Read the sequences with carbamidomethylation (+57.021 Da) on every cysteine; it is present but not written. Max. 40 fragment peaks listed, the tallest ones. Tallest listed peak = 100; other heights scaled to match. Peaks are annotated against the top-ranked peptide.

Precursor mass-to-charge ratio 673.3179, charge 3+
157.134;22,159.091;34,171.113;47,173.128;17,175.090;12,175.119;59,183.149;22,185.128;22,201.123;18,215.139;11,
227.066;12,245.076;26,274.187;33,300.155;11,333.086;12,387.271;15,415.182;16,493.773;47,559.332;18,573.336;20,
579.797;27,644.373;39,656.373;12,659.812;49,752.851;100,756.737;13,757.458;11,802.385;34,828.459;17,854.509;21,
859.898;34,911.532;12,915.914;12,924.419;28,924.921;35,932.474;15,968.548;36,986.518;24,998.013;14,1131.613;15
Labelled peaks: {"159.091": "imm W", "171.113": "b2", "175.119": "y1", "227.066": "internal ED-H2O", "245.076": "internal ED", "300.155": "b3", "333.086": "internal CGD", "415.182": "b4", "493.773": "y8++", "559.332": "y4", "579.797": "y10++", "659.812": "y11++", "752.851": "y12++", "802.385": "y13++", "859.898": "y14++", "915.914": "y15-NH3++", "924.419": "y15++", "924.921": "y15++ 13C"}
Peptide call: GLEDVWCGDIAQDLRDR 0.99
Modified residues: only the fixed ones | Mass error: -0.2 ppm | Bond coverage: 9 of 16 | Protein's organism: Ruegeria pomeroyi | Measured neutral mass: 2016.932 Da | Order not shown by the fragments: G1-L2, G8-D9, I10-D13, L14-D16
Likely also present: ALAAEGSAAFYGGPIAADIVR (3+, m/z 674.02): b2 185.128, y2 274.187, y3 387.271, y5 573.336, y6 644.373, y7 757.458, y8 854.509, y9 911.532, y10 968.548, y11 1131.613

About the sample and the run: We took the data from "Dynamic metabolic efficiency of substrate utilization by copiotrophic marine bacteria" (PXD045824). Species in the dataset: Alteromonas macleodii and Ruegeria pomeroyi DSS-3. The sample: strain: DSS-3; material: cells; medium: glucose + acetate. Digest: trypsin. Recorded on Orbitrap Fusion.